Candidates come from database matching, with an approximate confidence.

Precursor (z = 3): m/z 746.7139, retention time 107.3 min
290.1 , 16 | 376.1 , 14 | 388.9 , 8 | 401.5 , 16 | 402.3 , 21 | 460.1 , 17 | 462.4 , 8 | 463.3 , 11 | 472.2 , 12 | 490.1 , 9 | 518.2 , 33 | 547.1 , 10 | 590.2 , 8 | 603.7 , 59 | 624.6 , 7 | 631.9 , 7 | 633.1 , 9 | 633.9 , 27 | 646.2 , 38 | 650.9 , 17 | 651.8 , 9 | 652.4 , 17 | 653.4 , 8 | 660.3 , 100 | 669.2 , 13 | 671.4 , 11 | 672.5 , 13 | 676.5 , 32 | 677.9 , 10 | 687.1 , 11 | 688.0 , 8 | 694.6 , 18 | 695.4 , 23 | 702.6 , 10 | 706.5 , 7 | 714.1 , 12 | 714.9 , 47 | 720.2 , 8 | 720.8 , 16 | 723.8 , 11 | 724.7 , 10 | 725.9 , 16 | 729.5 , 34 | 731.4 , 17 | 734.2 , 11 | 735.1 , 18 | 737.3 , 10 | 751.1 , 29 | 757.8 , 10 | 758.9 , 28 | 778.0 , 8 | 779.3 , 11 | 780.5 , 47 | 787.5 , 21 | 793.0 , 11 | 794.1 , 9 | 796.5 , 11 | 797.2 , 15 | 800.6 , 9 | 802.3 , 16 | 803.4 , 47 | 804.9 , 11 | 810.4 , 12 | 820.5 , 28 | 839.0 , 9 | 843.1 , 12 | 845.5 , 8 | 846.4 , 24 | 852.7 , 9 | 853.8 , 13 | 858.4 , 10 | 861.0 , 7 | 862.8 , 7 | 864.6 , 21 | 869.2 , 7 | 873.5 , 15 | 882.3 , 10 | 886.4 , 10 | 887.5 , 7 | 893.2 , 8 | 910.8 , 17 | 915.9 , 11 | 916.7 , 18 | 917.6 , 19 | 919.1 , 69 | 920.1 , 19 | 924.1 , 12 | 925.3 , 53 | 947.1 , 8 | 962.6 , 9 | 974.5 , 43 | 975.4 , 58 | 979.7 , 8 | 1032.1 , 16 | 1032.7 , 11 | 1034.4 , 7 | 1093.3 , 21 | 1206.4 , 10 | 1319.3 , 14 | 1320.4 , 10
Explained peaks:
290.1  y2 +DR
388.9  y3 +V
518.2  y4 +E
646.2  y5 +Q
919.1  y7 +C[Carbamidomethyl]L
804.9  y13 2+
472.2  b2 +[TMT6plex]-EL
1093.3  b8
547.1  b8 2+
1206.4  b9 +L
603.7  b9 2+
660.3  b10 2+ +I
861.0  b13 2+ +C[Carbamidomethyl]LQ
925.3  b14 2+ +E
975.4  b15 2+ +V
920.1  y7 iso1
Top hit: [TMT6plex]-ELTGYNADLIC[Carbamidomethyl]LQEVDR [probable, 90%]
Chemical formula: C93[13C]4H157N24[15N]O33S | Calculated monoisotopic mass: 2237.1201 Da | Matched intensity: 29% | Bonds covered: 9 of 16 | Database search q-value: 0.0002 | Taxon: Mus musculus | Measured neutral mass: 2237.120 Da | Order taken from the database: E1-L2, T3-G4, Y5-D8, C11-L12, D16-R17

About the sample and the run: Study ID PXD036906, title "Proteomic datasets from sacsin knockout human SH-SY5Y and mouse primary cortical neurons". The sample derives from Mus musculus. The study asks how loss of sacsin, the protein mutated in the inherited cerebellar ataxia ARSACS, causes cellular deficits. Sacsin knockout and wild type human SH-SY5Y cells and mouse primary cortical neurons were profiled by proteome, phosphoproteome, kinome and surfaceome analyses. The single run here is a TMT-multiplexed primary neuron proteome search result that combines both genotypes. The protease used was trypsin. Peptide fragmentation: CID. Expect fragment mass errors of up to 0.5 m/z.